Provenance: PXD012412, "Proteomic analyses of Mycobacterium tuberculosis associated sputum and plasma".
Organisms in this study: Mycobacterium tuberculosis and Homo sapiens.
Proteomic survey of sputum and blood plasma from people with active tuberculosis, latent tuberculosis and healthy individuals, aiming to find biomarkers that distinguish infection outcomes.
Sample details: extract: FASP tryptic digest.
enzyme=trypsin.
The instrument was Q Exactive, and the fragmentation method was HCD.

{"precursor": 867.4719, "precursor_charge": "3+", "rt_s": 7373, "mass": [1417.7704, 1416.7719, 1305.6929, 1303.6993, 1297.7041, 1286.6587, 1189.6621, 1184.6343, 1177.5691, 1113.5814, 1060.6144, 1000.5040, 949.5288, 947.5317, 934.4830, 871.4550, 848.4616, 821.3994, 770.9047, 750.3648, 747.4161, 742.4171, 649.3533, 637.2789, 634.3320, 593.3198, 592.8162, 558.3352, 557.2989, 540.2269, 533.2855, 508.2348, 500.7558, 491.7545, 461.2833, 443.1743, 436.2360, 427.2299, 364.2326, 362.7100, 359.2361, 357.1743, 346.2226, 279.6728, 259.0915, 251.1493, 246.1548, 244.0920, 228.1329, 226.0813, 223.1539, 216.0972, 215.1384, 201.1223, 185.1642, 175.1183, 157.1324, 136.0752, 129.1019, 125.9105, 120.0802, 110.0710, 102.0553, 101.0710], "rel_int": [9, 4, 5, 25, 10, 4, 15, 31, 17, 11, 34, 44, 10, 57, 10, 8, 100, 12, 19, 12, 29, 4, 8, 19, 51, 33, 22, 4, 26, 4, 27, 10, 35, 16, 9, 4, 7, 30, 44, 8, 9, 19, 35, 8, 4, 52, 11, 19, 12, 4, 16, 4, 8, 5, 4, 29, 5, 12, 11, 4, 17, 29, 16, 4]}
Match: VQEVLLSSGEAALAKDTPPAHPITR [20%] / TPYPRPRGTTVSVQQLFSTLPVR [10%] / none of these [70%]
Neutral mass: 2599.394 Da
Fragment ions (first sequence): 101.07 is immonium Q | 102.06 is immonium E | 110.07 is immonium H | 175.12 is y1 | 228.13 is b2 | 357.17 is b3 | 436.24 is y8-NH3(2+) | 1113.58 is b11 | 1184.63 is b12 | 1286.66 is y12-NH3 | 1297.70 is b13 | 1303.70 is y12 | 1416.77 is y13